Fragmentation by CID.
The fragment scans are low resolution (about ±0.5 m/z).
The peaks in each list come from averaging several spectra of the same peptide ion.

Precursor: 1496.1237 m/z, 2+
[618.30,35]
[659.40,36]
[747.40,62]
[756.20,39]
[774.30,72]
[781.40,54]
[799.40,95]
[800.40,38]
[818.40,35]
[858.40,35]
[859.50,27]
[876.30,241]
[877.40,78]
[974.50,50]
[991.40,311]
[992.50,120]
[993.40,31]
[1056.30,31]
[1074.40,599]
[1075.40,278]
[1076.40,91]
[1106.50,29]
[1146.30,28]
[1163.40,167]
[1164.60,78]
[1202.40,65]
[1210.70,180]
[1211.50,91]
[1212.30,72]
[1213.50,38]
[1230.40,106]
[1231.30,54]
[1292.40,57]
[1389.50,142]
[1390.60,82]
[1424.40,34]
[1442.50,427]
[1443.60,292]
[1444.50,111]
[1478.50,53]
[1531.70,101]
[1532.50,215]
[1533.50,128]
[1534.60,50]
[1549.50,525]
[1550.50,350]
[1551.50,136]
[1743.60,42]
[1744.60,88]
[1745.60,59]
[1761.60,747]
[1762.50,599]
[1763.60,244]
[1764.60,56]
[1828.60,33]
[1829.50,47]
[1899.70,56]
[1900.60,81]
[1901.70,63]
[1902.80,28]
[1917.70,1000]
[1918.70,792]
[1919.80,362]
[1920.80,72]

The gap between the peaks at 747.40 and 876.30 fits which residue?
The residue mass of glutamate (E) is 129.04, which matches the gap of 128.90.

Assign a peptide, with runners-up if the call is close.
C[Pyro-carbamidomethyl]ISIDKVC[Carbamidomethyl]DGVPDC[Carbamidomethyl]PEGDDENNVTSGR - confident, 99%

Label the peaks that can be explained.
1917.70 [y18], 1918.70 [y18 isotope], 1761.60 [y16], 1074.40 [b9], 1762.50 [y16 isotope], 1549.50 [y14], 1442.50 [b13], 1550.50 [y14 isotope], 991.40 [y9], 1443.60 [b13 isotope], 1075.40 [b9 isotope], 876.30 [y8], 1532.50 [y14-NH3], 1210.70 [y22++], 1163.40 [y11], 1389.50 [y13], 1533.50 [y14-NH3 isotope], 992.50 [y9 isotope], 1230.40 [b11], 799.40 [b7], 1744.60 [y16-NH3], 1390.60 [y13 isotope], 1900.60 [y18-NH3], 1164.60 [y11 isotope], 877.40 [y8 isotope], 1202.40 [a11], 1901.70 [y18-NH3 isotope], 747.40 [y7], 1745.60 [y16-NH3 isotope], 1292.40 [y12], 1899.70 [y18-H2O], 781.40 [b7-H2O], 1231.30 [b11 isotope], 1743.60 [y16-H2O], 800.40 [b7 isotope], 858.40 [y8-H2O], 1828.60 [b16], 1056.30 [b9-H2O], 1106.50 [y10]

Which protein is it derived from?
Low-density lipoprotein receptor-related protein 2 (Lrp2, P98158), residues 278 to 304.

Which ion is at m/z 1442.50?
mz=1442.50; ion=b13; description=the first 13 residues (CISIDKVCDGVPD), charge 1+